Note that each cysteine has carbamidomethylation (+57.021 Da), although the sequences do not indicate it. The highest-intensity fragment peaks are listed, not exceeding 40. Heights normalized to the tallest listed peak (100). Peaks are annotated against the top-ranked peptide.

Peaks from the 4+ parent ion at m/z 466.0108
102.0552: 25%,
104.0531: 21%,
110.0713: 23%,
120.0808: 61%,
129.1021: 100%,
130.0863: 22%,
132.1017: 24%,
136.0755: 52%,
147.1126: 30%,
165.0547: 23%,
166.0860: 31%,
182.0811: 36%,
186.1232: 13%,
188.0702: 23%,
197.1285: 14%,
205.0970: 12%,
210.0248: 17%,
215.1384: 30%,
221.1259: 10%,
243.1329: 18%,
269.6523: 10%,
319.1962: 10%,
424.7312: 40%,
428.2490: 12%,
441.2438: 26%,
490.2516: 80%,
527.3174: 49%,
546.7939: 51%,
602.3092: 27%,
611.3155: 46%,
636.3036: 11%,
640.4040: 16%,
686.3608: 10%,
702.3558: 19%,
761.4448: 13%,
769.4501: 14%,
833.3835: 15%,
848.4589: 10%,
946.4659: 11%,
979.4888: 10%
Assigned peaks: 102.06 imm E, 104.05 imm M, 129.10 y1-H2O, 130.09 y1-NH3, 147.11 y1, 186.12 b2, 215.14 internal IE-CO, 243.13 internal IE, 424.73 y8^2, 428.25 b4, 490.25 y9^2, 527.32 b5, 546.79 y10^2, 602.31 y11-H2O^2, 611.32 y11^2, 640.40 b6, 769.45 b7, 848.46 y8, 979.49 y9
Putative peptide: GKIEVIEIMTDRGSGKK (99%)
Modifications: none | Calculated mass: 1860.0139 Da | Precursor mass error: +0.1 ppm | Explained intensity: 58% | Bonds covered: 8 of 16 | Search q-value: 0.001 | Termini: one end was not made by the enzyme | Stretches of unproven order: G1-K2, I3-E4, T10-K16

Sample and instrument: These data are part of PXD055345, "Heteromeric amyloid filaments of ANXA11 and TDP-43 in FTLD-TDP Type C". Taxonomy: Homo sapiens. Sarkosyl-insoluble filaments were extracted from cortex of individuals with FTLD-TDP Type C and analysed by chymotryptic peptide mass spectrometry. The aim was to identify the proteins that make up the filaments, including ANXA11 together with TDP-43. Runs are STAGE-tip peptide fractions from two individuals. Sample details: material: prefrontal cortex, sarkosyl-insoluble filament extract; clinical group: FTLD-TDP type C; extract: sarkosyl-insoluble, chymotrypsin digest; fraction: 4. The digestion used chymotrypsin. Instrument: Q Exactive Plus, HCD.